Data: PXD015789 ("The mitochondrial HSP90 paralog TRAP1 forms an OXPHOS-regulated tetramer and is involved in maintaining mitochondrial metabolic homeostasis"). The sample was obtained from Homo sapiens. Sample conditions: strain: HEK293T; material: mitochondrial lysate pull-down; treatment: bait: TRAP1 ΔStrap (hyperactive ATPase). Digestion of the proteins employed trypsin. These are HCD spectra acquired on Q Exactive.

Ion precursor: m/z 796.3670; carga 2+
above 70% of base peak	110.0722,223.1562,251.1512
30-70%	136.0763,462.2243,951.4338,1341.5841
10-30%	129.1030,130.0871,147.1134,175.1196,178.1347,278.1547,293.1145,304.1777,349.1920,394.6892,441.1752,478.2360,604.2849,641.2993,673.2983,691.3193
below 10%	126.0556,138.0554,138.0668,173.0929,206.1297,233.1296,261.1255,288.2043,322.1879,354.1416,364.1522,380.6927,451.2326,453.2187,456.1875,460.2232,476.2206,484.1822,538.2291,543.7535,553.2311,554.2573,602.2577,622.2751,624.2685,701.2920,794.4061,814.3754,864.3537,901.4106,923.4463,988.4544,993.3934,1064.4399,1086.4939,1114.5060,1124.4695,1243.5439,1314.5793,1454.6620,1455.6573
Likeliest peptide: HLAEH(+15.99)SPYYEAMK
Probability: 90%
Chemical formula: C71H102N18O22S
Monoisotopic mass: 1590.7137 Da
Share of listed intensity explained: 78%
Cleavages seen: 12 of 12
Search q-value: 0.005
Order not fixed by the main ion series: none
Peak labels: a2 (223.1562); b2 (251.1512); imm. H (110.0722); imm. Y (136.0763); y11 (1341.5841); b8 (951.4338); y1 (147.1134); y1-H2O (129.1030); y2 (278.1547); b6 (691.3193); y3 (349.1920); y1-NH3 (130.0871); y5 (641.2993); b3-H2O (304.1777); y4 (478.2360); int(YE) (293.1145); int(AEH(+15.99)S) (441.1752); b5 (604.2849); b7(2+) (394.6892); a8 (923.4463); y7 (901.4106); int(YEA) (364.1522); b11 (1314.5793); b8(2+) (476.2206); b9 (1114.5060); b10 (1243.5439); b4 (451.2326); y8 (988.4544); b3 (322.1879); y12 13C (1455.6573); y5-NH3 (624.2685); y4-H2O (460.2232); y2-NH3 (261.1255); y9-NH3 (1124.4695); int(PYYE) (553.2311); y12 (1454.6620); b10(2+) (622.2751); int(AEH(+15.99)) (354.1416)